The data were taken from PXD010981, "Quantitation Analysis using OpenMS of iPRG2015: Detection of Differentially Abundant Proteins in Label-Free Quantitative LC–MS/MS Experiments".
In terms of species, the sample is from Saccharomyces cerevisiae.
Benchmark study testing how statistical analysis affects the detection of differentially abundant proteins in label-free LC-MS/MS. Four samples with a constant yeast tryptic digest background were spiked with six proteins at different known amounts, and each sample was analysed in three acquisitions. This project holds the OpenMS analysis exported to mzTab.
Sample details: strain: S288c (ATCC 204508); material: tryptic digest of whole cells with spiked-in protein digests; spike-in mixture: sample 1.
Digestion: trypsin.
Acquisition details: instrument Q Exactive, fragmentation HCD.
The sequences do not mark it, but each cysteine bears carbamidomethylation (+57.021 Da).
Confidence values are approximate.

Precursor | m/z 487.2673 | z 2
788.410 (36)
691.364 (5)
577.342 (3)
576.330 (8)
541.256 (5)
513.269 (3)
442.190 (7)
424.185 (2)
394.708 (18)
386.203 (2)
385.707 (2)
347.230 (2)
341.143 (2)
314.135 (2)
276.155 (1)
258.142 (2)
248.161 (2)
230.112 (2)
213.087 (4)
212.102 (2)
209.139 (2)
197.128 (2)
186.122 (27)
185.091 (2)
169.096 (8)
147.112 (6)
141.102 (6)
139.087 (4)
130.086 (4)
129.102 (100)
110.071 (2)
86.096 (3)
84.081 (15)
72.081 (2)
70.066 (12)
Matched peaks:
ion	m/z
y1 +K	147.11
y2 +T	248.16
y3 +V	347.23
y5 +TQ	576.33
y6 +D	691.36
y7 +P	788.41
y7²⁺	394.71
b2 +GK	186.12
y1-H2O	129.10
y1-NH3	130.09
y7-H2O²⁺	385.71
y7-NH3²⁺	386.20
b2-NH3	169.10
int PD-CO	185.09
int TQ-H2O	212.10
int PD	213.09
int TQ	230.11
int PDT	314.14
int PDTQ	442.19
int PDTQV	541.26
imm. P	70.07
imm. V	72.08
imm. K-NH3	84.08
Match: GKPDTQVTK (confidence 99%)
Molecular formula: C41H72N12O15
Theoretical neutral mass: 972.5240 Da
Precursor mass error: -4.1 ppm
Backbone bonds with an ion: 6 of 8
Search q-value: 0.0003
Protein match: Acetyl-CoA acetyltransferase (ERG10, P41338)
Organism: Saccharomyces cerevisiae
Residues whose order the peaks leave open: G1-K2, T5-Q6